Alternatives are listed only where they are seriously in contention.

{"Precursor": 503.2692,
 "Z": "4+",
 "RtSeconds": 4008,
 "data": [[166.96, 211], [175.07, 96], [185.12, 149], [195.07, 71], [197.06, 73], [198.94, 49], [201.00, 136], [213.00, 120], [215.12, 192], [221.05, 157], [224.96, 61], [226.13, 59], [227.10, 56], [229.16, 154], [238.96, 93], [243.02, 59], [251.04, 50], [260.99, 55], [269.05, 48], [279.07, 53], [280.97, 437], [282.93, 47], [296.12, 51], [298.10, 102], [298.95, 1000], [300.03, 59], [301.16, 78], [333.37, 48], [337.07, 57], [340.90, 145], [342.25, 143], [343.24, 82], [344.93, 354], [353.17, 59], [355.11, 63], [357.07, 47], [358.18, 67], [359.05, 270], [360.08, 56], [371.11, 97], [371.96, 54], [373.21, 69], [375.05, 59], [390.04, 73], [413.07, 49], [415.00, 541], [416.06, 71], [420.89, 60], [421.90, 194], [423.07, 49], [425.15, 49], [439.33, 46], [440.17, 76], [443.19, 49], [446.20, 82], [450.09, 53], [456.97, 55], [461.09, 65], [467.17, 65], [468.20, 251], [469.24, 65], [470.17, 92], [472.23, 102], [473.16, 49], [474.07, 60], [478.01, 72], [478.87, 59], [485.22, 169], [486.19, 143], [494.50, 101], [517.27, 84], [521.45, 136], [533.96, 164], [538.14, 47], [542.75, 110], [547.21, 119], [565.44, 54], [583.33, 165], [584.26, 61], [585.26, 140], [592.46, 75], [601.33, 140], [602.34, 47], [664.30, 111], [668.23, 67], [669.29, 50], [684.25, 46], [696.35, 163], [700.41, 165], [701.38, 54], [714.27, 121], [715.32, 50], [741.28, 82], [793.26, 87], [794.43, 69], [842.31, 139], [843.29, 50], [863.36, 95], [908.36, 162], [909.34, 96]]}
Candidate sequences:
  EDKIDILVELTGHTANNK (confidence 99%)
Mods: none
Chemical formula: C86H144N24O31
Intensity explained: 22%
Bonds covered: 11 of 17
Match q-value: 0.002
Observed mass: 2009.048 Da
Residues whose order the peaks leave open: E1-K3, I4-D5, L7-V8, E9-L10, N17-K18
Peak assignments: 260.99 [y2]; 344.93 [a3]; 373.21 [b3]; 375.05 [y3]; 421.90 [y8^2]; 446.20 [y4]; 468.20 [b4-H2O]; 469.24 [b4-H2O M+1]; 542.75 [y10^2]; 547.21 [y5]; 585.26 [b10^2]; 601.33 [b5]; 602.34 [b5 M+1]; 664.30 [b12^2]; 684.25 [y6]; 696.35 [b6-H2O or y13-H2O^2]; 714.27 [b6]; 715.32 [b6 M+1]; 741.28 [y7]; 842.31 [y8]; 843.29 [y8 M+1]

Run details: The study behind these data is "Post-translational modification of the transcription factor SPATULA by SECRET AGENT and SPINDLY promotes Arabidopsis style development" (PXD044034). Organism(s): Arabidopsis thaliana. Conditions of this sample: material: inflorescence. The peptides come from proteins digested with trypsin. The instrument was Orbitrap Fusion, and the fragmentation method was HCD. Fragment m/z values are accurate only to about 0.5.